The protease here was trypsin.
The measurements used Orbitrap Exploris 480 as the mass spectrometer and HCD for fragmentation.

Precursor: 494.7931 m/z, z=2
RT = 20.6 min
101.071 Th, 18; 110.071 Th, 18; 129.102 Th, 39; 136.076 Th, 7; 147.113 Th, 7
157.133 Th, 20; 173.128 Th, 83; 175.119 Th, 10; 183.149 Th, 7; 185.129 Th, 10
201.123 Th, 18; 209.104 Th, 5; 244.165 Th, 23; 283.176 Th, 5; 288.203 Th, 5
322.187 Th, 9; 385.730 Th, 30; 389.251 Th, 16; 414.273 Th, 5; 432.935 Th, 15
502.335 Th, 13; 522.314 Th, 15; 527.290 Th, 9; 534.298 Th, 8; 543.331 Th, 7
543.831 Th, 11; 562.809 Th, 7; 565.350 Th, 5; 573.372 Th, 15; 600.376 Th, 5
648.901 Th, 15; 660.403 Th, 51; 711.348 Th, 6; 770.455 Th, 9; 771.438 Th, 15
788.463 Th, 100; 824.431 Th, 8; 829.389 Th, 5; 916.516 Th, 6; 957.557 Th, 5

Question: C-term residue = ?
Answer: Arginine [R].

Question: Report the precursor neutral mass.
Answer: 987.572 Da. Working: subtract the proton mass 1.00728 from the m/z, then multiply by 2.

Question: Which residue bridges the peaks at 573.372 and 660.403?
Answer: Peak-to-peak difference 87.031; matches serine (S), residue mass 87.032.

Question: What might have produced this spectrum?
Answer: {"TVQSALTIR": "99%"}

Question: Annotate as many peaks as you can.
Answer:
y(1) 175.12
y(2) 288.20
y(3) 389.25
y(4) 502.34
y(5) 573.37
y(6) 660.40
y(7) 788.46
b(2) 201.12
y(7)-H2O 770.46
y(7)-NH3 771.44
y(7)-H2O++ 385.73
a(2) 173.13
int(AL-CO) 157.13
int(AL) 185.13
Q immonium 101.07

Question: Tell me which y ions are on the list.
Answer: y1, y2, y3, y4, y5, y6 and y7.

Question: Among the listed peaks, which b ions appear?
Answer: b2.

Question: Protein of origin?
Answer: Prepilin-type N-terminal cleavage/methylation domain-containing protein (Amuc_1524, B2ULF8), residues 43 to 51.

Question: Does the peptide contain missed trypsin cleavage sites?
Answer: Zero missed sites.